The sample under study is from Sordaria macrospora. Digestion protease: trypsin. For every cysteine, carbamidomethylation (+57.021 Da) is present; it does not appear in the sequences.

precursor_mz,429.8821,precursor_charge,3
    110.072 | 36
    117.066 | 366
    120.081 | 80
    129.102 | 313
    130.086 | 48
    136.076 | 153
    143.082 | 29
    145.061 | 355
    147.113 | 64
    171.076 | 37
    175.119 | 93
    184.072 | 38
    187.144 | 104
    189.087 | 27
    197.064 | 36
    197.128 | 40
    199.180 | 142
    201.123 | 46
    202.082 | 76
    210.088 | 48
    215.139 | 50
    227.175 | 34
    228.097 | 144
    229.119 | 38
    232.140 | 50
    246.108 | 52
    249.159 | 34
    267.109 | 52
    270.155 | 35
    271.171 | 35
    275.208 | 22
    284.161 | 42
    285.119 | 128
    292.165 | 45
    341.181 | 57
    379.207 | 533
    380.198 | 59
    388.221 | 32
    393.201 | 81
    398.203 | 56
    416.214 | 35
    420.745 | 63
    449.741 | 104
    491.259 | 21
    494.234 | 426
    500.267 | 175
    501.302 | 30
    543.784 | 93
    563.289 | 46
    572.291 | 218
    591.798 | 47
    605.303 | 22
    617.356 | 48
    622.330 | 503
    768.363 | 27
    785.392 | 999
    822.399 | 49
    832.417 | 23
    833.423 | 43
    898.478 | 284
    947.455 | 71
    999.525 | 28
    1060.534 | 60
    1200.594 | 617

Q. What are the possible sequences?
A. SGGSTLYKDFGR
Match confidence: 99%

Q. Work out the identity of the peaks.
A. 117.066 a2, 120.081 imm F, 136.076 imm Y, 145.061 b2, 171.076 int ST-H2O, 175.119 y1, 184.072 b3-H2O, 187.144 int TL-CO, 189.087 int ST, 197.128 int TL-H2O, 202.082 b3, 215.139 int TL, 228.097 int GST-H2O, 232.140 y2, 246.108 int GST, 292.165 int YK, 379.207 y3, 393.201 y6++, 449.741 y7++, 491.259 y8-H2O++, 494.234 y4, 500.267 y8++, 543.784 y9++, 563.289 y10-H2O++, 572.291 y10++, 591.798 y11-H2O++, 605.303 y5-NH3, 622.330 y5, 768.363 y6-NH3, 785.392 y6, 898.478 y7, 999.525 y8, 1200.594 y11

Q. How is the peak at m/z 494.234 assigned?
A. m/z 494.234 represents y4, namely the last 4 residues (DFGR), charge 1+.

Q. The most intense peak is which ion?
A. m/z 785.392 is due to y6, that is, the last 6 residues (YKDFGR), charge 1+.